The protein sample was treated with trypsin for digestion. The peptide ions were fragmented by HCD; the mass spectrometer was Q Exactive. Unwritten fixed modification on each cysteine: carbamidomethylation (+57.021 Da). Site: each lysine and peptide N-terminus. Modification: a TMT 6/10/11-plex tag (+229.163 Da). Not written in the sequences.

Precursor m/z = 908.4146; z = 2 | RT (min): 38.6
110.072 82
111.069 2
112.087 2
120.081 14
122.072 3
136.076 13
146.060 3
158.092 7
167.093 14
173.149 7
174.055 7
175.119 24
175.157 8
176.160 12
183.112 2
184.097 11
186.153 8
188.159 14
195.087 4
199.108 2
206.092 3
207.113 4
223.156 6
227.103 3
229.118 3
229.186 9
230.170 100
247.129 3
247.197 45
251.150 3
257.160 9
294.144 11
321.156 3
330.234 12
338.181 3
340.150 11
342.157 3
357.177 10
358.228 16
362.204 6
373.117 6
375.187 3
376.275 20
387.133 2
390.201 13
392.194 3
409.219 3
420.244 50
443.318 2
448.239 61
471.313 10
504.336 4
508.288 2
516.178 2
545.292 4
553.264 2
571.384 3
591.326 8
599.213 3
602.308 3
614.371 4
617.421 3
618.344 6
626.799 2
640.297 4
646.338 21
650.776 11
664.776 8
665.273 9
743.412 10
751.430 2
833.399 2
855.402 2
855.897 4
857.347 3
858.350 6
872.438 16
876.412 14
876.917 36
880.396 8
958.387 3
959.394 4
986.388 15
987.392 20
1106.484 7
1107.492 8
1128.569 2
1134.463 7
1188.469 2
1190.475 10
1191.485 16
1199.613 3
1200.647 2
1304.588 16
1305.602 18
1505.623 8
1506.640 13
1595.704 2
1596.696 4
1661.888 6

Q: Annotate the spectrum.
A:
175.12 → y1 +R
338.18 → y2 +Y
409.22 → y3 +A
508.29 → y4 +V
448.24 → b1 +W[Dioxidation]
545.29 → b2 +P
646.34 → b3 +T
872.44 → b5 +PE
158.09 → y1-NH3
321.16 → y2-NH3
392.19 → y3-NH3
591.33 → y5-CH4SO
880.40 → y7-CH4SO
1304.59 → y11-CH4SO
420.24 → a1
618.34 → a3
876.41 → prec-CH4SO^2+
387.13 → internal PEC
516.18 → internal PECE
112.09 → Imm-R-NH3
136.08 → Imm-Y
230.17 → whole tag
1305.60 → y11-CH4SO isotope

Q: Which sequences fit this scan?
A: W[Dioxidation]PTPECEM[Oxidation]VAYR
Certainty: 90%

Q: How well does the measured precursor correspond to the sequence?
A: -1.3 ppm, based on a calculated m/z of 908.4158.

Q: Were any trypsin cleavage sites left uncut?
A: No missed sites.